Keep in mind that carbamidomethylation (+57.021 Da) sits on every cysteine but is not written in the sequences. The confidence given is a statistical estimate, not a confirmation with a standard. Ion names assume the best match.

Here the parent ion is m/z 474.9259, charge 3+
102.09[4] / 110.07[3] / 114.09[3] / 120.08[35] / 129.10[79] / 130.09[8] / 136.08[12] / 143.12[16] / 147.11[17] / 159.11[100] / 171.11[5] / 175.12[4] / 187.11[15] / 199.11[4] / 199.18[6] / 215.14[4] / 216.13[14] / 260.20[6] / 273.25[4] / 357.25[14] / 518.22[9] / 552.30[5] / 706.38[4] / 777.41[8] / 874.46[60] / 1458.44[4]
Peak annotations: {"147.11": "y1", "260.20": "y2", "357.25": "y3", "706.38": "y6", "777.41": "y7", "874.46": "y8", "187.11": "b2", "129.10": "y1-H2O", "130.09": "y1-NH3", "159.11": "a2", "216.13": "internal SK", "518.22": "internal PASFD", "120.08": "imm F"}
Peptide: SVFSKPASFDPIK
Conf.: 99%
Next best: none
Modified residues: none
Elemental formula: C67H103N15O19
Monoisotopic mass: 1421.7555 Da
Precursor mass error: +0.3 ppm
Explained intensity: 83%
Species: Flavobacterium johnsoniae
Neutral mass: 1421.756 Da
Order not fixed by the main ion series: S1-V2, F3-K5, S8-D10

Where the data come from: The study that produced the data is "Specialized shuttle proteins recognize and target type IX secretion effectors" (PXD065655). Sample: Flavobacterium johnsoniae. Conditions of this sample: strain: CJ1827 (streptomycin-resistant derivative of ATCC 17061); material: cell lysate; medium: Casitone Yeast Extract (CYE); extract: anti-GFP co-immunoprecipitation after DSSO cross-linking. The proteins had been digested by trypsin. Spectrometer: Q Exactive Plus. These are deconvoluted peaks, so an ion of higher charge, the precursor included, can appear at its 1+ m/z.